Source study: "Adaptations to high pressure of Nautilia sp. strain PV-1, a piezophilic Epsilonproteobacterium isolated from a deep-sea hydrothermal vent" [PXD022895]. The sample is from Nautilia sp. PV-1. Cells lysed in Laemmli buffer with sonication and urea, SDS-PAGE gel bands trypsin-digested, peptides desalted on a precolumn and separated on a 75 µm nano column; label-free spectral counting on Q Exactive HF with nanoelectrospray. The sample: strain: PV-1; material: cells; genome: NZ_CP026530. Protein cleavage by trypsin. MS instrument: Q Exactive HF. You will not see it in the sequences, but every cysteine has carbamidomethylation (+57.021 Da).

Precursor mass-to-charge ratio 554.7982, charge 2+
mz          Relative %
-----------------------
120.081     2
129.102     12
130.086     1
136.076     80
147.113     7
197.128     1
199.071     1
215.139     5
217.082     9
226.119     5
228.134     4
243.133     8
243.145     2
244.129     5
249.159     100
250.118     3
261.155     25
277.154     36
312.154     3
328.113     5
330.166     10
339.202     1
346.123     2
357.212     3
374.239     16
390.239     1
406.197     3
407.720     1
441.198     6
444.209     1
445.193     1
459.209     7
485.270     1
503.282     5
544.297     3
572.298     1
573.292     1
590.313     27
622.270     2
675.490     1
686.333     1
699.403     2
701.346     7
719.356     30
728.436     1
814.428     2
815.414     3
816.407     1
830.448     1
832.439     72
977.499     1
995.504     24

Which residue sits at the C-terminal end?
Lysine, symbol K.

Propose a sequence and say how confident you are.
IYLESELNK (prob. 0.99)

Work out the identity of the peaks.
y1-H2O = 129.102, y1-NH3 = 130.086, immonium Y = 136.076, y1 = 147.113, internal-ES-H2O = 199.071, internal-LE-CO = 215.139, internal-ES = 217.082, internal-LN = 228.134, internal-LE = 243.133, y2-H2O = 243.145, y2-NH3 = 244.129, a2 = 249.159, y2 = 261.155, b2 = 277.154, internal-LES-H2O = 312.154, internal-ESE-H2O = 328.113, internal-LES = 330.166, internal-ESE = 346.123, y3-NH3 = 357.212, y3 = 374.239, b3 = 390.239, internal-YLE = 406.197, y7-H2O 2+ = 407.720, internal-SELN = 444.209, internal-LESE = 459.209, y4-H2O = 485.270, y4 = 503.282, y5-H2O = 572.298, y5-NH3 = 573.292, y5 = 590.313, y6-H2O = 701.346, y6 = 719.356, y7-H2O = 814.428, y7-NH3 = 815.414, y7 = 832.439, y8-H2O = 977.499, y8 = 995.504